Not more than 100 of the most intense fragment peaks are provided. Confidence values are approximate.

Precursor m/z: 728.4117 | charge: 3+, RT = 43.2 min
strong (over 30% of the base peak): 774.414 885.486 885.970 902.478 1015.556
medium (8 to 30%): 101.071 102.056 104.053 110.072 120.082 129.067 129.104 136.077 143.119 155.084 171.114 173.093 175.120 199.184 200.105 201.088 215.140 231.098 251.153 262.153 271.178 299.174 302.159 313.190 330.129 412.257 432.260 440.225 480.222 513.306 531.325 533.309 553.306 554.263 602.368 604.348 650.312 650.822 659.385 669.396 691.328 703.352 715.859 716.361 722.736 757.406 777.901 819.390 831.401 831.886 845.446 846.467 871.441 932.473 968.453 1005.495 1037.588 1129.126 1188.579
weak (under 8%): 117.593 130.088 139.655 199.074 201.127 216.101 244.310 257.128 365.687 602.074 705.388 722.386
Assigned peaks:
101.071,a2
102.056,immonium E
129.067,b2
175.120,y1
200.105,b3
271.178,a4
299.174,b4
412.257,b5
432.260,y4
513.306,b6
531.325,y5
602.368,y6
659.385,y7
669.396,b8
722.736,parent-17^3
774.414,y8
845.446,y9
902.478,y10
1015.556,y11
Top candidate: GAAVLTGVGISEILGAN(+0.98)GAVTGVR
Confidence: almost certain, 99%
Mods: deamidation on N17
Intensity explained: 37%
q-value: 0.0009
From protein: Pyridine nucleotide-disulfide oxidoreductase (C3Y92_12115, A0A4P6HL50)
Protein positions: 214-237

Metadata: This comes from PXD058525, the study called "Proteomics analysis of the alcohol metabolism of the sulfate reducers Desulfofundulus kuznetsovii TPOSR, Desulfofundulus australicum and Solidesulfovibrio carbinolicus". Recorded for this sample: material: cells; genotype: wild type; treatment: electron donor: methanol; dose: 20 mM; medium: sulfate basal medium with cobalt and vitamin B12; time: mid-exponential phase. The enzyme used for digestion was trypsin. The peptide ions were fragmented by HCD; the mass spectrometer was Orbitrap Exploris 480.